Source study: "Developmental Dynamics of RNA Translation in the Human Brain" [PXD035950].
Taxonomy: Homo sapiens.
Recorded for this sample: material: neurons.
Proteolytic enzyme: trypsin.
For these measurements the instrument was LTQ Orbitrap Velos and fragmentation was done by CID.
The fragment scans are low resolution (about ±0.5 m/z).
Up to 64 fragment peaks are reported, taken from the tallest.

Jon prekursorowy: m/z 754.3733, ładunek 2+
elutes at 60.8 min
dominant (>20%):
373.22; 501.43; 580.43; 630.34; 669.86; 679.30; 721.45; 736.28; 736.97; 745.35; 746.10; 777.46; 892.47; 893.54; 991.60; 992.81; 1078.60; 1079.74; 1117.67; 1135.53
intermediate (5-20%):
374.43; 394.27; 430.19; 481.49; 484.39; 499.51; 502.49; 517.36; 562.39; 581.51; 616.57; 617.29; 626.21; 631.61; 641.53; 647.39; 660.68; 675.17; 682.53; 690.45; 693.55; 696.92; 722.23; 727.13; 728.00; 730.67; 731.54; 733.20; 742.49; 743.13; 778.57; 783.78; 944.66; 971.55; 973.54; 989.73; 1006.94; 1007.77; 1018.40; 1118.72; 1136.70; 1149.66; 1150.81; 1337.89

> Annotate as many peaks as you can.
y3+ = 373.22 | y4+ = 501.43 | y5+ = 630.34 | y6+ = 777.46 | y7+ = 892.47 | y8+ = 991.60 | y9+ = 1078.60 | y10+ = 1149.66 | y12+ = 1337.89 | b5+ = 430.19 | b6+ = 517.36 | b7+ = 616.57 | b8+ = 731.54 | b11+ = 1135.53 | y4-NH3+ = 484.39 | y8-H2O+ = 973.54 | b11-H2O+ = 1117.67 | parent-H2O++ = 745.35 | y4+ isotope = 502.49 | y6+ isotope = 778.57 | y7+ isotope = 893.54 | y9+ isotope = 1079.74 | b11-H2O+ isotope = 1118.72 | b11+ isotope = 1136.70 | y10+ isotope = 1150.81

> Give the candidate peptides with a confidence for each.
{"GISTASVDFEQPTR": "firm, 99%"}